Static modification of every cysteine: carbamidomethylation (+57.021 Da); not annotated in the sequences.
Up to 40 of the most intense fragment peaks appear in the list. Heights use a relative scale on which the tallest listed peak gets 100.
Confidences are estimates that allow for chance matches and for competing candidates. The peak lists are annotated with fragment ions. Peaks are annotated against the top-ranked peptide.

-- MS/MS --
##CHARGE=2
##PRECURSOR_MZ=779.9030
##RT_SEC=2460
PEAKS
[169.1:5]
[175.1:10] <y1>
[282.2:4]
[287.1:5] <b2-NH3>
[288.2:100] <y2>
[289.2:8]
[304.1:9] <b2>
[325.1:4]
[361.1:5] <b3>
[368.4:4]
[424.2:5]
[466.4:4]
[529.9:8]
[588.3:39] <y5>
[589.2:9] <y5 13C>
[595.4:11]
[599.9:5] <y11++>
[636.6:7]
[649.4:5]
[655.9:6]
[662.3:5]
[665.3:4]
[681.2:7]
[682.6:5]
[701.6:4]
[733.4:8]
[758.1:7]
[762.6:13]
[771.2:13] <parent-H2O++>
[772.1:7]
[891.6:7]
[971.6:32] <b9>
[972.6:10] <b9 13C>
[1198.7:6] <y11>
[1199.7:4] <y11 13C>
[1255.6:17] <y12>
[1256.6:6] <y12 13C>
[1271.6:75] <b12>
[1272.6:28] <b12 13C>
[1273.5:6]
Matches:
1. FRGPPISTDGQDLR (90%)
Formula: C67H107N21O22
Monoisotopic mass: 1557.7900 Da
Backbone bonds with an ion: 5 of 13
Measured neutral mass: 1557.791 Da
Order not shown by the fragments: F1-R2, P4-D9, G10-D12

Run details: Species sampled: Methylorubrum extorquens PA1. The sample: strain: PA1; material: bacterial cells. Cleavage enzyme: trypsin. The instrument was Orbitrap Fusion, and the fragmentation method was HCD. Fragment tolerance: 0.5 m/z.